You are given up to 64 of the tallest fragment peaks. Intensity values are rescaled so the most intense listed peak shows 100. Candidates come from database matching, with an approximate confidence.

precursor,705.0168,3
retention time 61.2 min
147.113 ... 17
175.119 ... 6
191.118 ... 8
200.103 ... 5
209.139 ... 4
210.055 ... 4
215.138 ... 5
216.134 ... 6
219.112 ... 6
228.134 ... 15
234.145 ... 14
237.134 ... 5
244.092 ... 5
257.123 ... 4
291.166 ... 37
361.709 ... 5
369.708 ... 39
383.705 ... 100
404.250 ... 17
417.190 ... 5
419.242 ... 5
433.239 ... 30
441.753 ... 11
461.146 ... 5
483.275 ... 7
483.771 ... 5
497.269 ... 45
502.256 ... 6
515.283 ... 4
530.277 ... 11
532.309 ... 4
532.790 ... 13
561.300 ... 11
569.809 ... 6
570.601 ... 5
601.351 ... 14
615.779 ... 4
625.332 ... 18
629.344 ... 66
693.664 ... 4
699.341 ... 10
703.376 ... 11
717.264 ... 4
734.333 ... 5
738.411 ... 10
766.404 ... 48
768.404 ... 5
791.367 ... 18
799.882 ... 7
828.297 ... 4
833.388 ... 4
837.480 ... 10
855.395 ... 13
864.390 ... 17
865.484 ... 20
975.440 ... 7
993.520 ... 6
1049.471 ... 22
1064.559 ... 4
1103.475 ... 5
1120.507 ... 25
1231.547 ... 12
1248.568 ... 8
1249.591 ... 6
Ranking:
* MREIVHVQAGQC[Carbamidomethyl]GN[Deamidated]QIGSK: 0.95
Modifications: carbamidomethylation on C12 and deamidation on N14; Molecular formula: C86H145N29O29S2; Calculated mass: 2112.0204 Da; Precursor mass error: +3.8 ppm; Matched intensity: 76%; Stretches of unproven order: M1-E3, C12-N14
Fragment matches:
y(1) 147.113
int. QA 200.103
int. VH-CO 209.139
y(2)-H2O 216.134
int. VQ 228.134
y(2) 234.145
int. VH 237.134
int. N[Deamidated]Q 244.092
int. QAG 257.123
y(3) 291.166
b(6)(2+) 383.705
y(4) 404.250
b(3) 417.190
b(7)(2+) 433.239
int. QC[Carbamidomethyl]GN[Deamidated] 461.146
b(8)(2+) 497.269
y(5)-NH3 515.283
b(4) 530.277
y(5) 532.309
b(9)(2+) 532.790
b(10)(2+) 561.300
a(5) 601.351
y(12)-H2O(2+) 615.779
b(11)(2+) 625.332
b(5) 629.344
precursor-NH3(3+) 699.341
y(14)-NH3(2+) 734.333
a(6) 738.411
b(6) 766.404
b(14)(2+) 791.367
b(15)(2+) 855.395
y(8) 864.390
y(10) 1049.471
b(9) 1064.559
y(11)-NH3 1103.475
y(11) 1120.507
y(12)-NH3 1231.547
y(12) 1248.568

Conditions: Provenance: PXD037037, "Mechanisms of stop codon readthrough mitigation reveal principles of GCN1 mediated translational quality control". The study's record names Caenorhabditis elegans and Homo sapiens. Proteolytic enzyme: trypsin. Instrument used: Q Exactive HF. Fragmentation used: HCD.